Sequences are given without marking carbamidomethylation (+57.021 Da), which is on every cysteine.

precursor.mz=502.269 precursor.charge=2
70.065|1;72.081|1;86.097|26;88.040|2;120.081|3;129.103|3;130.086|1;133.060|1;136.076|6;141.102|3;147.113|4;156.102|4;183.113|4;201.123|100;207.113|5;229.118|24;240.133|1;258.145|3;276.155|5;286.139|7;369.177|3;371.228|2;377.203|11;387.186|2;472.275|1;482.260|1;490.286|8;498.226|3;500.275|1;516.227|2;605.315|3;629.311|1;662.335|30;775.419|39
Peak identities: a2 (201.123), y7 (775.419), y6 (662.335), immonium L/I (86.097), b2 (229.118), y3 (377.203), y4 (490.286), internal-LGD (286.139), y2 (276.155), y1 (147.113), y5 (605.315), y2-H2O (258.145), y1-H2O (129.103), internal-GDIT (387.186), a1 (88.040), y4-H2O (472.275), y1-NH3 (130.086)
Sequence: DILGDITEK
Posterior probability: 0.99
Modified residues: none; Chemical formula: C43H74N10O17; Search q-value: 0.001; Protein match: Malate dehydrogenase (SMACR_07106, A0A8S8ZPP0); Species: Sordaria macrospora; Measured neutral mass: 1002.523 Da; Specificity: one end was not made by the enzyme; Order not fixed by the main ion series: D1-I2

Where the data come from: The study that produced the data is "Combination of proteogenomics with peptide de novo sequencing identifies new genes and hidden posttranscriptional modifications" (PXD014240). Sample species: Sordaria macrospora. Proteins were proteolysed with trypsin.